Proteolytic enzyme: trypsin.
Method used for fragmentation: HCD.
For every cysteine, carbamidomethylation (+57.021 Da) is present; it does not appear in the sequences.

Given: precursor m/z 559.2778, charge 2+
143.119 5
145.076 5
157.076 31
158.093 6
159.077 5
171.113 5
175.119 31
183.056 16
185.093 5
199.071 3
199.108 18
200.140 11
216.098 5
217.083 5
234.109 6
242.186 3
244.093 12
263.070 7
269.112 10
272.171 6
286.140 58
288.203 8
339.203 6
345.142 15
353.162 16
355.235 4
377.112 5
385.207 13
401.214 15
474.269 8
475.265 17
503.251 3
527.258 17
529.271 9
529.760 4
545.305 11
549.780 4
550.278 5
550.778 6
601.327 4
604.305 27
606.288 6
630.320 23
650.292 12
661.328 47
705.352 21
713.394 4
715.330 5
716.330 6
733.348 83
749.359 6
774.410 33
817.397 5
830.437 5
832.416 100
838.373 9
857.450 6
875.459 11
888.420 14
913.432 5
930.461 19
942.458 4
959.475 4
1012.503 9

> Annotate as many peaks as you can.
{"y1-NH3": 158.093, "y1": 175.119, "int EN-CO": 216.098, "int EN": 244.093, "b2-NH3": 269.112, "b2": 286.140, "b3": 385.207, "y4": 475.265, "prec-H2O 2+": 550.278, "prec-H2O 2+ isotope": 550.778, "y5": 604.305, "y6-H2O": 715.330, "y6": 733.348, "y7": 832.416}

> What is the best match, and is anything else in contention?
(ac)-DKVEENSVR
Certainty: 99%

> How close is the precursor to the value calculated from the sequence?
Error -0.1 ppm vs. calculated m/z 559.2778.

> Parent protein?
PHD finger protein 3 (PHF3, Q92576), residues 116 to 124.